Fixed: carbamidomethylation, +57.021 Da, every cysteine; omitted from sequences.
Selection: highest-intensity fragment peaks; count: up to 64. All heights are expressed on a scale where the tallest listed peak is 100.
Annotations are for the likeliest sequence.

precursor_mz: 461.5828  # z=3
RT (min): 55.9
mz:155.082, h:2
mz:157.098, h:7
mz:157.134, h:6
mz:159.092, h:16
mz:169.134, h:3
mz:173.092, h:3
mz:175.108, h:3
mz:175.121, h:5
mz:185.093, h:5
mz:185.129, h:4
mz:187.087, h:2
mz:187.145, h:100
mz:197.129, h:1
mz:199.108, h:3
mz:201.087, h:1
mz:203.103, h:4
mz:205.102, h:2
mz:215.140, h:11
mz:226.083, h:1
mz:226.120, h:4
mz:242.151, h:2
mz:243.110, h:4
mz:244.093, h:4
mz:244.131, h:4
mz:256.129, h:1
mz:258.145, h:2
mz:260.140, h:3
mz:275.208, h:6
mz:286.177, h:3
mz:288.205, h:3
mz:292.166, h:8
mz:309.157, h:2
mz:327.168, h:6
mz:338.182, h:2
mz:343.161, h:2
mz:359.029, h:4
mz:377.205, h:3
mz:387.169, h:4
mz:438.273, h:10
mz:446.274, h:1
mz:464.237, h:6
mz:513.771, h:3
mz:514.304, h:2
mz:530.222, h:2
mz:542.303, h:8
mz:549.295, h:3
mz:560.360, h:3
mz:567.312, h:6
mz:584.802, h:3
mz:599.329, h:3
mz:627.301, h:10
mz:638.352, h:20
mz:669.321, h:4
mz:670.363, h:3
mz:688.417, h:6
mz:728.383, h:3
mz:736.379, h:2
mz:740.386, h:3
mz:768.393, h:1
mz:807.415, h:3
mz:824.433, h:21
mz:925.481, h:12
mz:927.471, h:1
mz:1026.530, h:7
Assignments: 275.21 is y2, 438.27 is y3, 567.31 is y4, 638.35 is y5, 824.43 is y6, 925.48 is y7, 1026.53 is y8, 513.77 is y8^2+, 584.80 is y10^2+, 215.14 is b2, 286.18 is b3, 807.42 is y6-NH3, 197.13 is b2-H2O, 927.47 is b9-H2O, 187.15 is a2, 155.08 is internal AT-H2O, 157.13 is internal IA-CO, 173.09 is internal AT, 175.11 is internal TT-CO, 185.09 is internal TT-H2O, 185.13 is internal IA, 201.09 is internal AE, 203.10 is internal TT, 226.12 is internal AAT-H2O, 244.13 is internal AAT, 292.17 is internal YK, 387.17 is internal WAE, 159.09 is immonium W
What it could be:
1. TIAATTWAEYKK [very strong, 99%]
Formula: C64H99N15O19; Bond coverage: 9 of 11; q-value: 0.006; Observed mass: 1381.727 Da

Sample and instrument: Species sampled: Nitrospira marina Nb-295. Sample conditions: strain: Nb-295; material: cells. The proteins underwent trypsin digestion. Data were collected on Q Exactive.